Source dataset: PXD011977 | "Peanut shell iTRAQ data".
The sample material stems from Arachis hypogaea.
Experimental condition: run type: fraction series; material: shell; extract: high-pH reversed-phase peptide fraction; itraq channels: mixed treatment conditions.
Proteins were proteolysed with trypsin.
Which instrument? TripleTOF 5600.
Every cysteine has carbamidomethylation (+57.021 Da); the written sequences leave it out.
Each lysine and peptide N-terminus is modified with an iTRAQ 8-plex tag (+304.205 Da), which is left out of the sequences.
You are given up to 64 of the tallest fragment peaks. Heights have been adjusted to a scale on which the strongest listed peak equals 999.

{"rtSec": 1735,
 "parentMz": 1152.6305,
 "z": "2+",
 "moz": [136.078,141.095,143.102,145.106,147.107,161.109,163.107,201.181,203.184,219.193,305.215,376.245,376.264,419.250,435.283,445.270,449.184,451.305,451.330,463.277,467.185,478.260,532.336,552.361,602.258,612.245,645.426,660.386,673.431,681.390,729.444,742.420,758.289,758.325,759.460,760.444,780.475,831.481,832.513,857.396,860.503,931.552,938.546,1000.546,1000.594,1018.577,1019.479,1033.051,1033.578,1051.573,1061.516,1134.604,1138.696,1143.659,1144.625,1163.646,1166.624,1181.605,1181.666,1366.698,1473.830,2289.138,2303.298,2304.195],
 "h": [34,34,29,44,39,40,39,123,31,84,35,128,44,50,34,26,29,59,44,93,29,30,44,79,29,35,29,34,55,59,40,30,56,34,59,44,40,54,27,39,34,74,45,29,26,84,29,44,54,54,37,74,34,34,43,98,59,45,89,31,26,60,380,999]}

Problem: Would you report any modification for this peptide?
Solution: Nope.

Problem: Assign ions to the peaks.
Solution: Y immonium 136.078 | b1+ 376.245 | a2+ 435.283 | b2-H2O+ 445.270 | b2+ 463.277 | a3+ 532.336 | y2+ 552.361 | b4+ 673.431 | y3+ 681.390 | b5-H2O+ 742.420 | b5+ 760.444 | y4+ 780.475 | b6+ 831.481 | y6+ 938.546 | b8-H2O+ 1033.578 | b8+ 1051.573 | b11+ 1366.698

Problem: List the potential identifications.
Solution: ASPLSAGYDLSSAVETK (prob. 99%)

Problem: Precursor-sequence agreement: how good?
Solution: Using the theoretical m/z of 1152.6308, one obtains an error of -0.2 ppm.

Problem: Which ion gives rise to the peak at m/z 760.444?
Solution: m/z 760.444 is assigned as b5+, that is, the first 5 residues (ASPLS), charge 1+.